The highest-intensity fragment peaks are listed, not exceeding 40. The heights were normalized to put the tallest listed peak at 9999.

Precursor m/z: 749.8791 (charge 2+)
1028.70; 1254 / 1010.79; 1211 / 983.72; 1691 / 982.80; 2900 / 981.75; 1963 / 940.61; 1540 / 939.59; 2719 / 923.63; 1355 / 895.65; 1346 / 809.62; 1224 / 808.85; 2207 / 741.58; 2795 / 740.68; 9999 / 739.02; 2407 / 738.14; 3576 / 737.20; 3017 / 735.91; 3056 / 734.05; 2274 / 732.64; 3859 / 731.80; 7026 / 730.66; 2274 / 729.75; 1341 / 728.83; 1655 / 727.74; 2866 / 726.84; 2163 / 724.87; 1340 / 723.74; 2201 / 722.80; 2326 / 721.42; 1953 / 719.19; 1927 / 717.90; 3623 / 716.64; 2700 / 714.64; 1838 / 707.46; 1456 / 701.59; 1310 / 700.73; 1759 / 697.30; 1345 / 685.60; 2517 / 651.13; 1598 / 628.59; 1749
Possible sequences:
1. AGAAAEDDAVVEKPR - 0.90
PTMs: none
Precursor mass error: +0.9 ppm
Bond coverage: 1 of 14
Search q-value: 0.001
Residues the ladder does not order: A1-E6, D7-R15
Fragment assignments:
mz,ion
740.68,p-H2O 2+
1028.70,y9

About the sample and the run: The biological source of the sample is Selaginella moellendorffii. Sample details: run type: fraction series; material: green tissue; extract: native protein extract, size exclusion chromatography; fraction: SEC fraction 20. Enzyme: trypsin. These spectra were measured on Orbitrap Fusion Lumos. Low-resolution MS/MS; allow 0.5 m/z on fragment masses.